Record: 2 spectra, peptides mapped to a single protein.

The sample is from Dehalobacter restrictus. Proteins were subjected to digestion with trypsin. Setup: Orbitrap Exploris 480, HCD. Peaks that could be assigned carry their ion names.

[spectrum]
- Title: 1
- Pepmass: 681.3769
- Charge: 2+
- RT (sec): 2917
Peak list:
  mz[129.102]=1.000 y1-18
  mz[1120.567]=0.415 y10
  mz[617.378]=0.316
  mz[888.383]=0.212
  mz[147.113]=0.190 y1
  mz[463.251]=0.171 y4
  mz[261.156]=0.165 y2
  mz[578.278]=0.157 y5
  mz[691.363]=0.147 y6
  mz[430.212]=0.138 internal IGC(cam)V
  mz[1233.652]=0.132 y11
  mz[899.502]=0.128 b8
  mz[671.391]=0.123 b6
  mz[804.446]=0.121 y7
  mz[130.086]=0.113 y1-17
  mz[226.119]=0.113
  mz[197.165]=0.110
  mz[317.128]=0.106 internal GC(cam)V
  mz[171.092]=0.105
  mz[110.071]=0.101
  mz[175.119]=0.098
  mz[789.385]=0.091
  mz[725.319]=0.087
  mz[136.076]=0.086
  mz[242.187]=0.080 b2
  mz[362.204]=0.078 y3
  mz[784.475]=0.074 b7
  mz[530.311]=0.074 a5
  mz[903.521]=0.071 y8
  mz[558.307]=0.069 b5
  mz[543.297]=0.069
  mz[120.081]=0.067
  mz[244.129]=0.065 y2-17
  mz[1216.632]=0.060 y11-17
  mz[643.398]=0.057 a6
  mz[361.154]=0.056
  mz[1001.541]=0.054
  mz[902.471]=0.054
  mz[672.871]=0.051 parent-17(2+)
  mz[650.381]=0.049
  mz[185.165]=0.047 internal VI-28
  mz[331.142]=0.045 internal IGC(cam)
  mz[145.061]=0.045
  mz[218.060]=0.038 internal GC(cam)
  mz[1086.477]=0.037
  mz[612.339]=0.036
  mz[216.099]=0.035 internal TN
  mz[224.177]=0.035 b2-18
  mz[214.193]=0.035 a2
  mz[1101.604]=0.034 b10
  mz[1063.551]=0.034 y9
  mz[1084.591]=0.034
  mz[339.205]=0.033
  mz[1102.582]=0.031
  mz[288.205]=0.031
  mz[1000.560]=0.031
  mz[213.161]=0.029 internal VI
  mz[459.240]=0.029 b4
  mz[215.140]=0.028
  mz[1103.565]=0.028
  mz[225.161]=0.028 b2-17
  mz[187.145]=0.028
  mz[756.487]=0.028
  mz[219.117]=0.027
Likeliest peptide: KIGC(cam)VIIDTTNK (0.99)

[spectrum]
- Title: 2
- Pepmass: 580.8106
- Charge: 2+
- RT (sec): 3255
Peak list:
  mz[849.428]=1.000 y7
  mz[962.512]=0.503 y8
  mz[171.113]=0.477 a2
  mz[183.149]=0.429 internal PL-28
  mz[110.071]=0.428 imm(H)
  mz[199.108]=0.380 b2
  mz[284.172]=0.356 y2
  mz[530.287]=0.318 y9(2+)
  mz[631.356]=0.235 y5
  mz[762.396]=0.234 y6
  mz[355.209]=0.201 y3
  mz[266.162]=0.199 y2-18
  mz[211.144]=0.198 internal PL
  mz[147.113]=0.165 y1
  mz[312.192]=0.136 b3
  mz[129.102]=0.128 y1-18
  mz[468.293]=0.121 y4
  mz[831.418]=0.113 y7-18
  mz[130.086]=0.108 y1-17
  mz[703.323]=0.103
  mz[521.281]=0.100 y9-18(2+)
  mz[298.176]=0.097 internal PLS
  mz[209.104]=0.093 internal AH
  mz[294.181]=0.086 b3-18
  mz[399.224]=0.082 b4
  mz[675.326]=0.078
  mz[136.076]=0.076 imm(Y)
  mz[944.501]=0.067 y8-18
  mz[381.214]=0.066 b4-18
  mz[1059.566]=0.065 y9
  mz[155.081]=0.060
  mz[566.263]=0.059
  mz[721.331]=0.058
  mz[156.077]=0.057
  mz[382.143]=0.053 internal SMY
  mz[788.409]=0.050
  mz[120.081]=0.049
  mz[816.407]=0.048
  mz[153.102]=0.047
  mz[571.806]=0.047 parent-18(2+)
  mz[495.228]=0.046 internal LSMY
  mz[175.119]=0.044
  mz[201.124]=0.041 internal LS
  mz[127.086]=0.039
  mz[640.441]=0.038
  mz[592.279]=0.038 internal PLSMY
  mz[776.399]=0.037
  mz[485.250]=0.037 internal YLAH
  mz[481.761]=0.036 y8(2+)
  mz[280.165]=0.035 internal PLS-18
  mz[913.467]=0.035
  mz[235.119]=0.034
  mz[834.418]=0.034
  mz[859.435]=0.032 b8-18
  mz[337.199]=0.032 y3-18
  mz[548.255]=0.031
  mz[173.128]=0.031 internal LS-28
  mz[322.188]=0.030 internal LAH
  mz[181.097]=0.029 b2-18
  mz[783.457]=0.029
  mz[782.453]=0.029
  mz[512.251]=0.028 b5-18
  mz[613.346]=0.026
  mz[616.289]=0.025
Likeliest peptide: TPLSMYLAHK (0.99)

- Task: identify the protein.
  Putative pyruvate, phosphate dikinase regulatory protein (ppsR, A0A857DEQ8).

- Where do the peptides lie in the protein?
  TPLSMYLAHK (158-167), KIGCVIIDTTNK (242-253).

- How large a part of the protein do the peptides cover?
  They cover 22 of 276 residues (8%).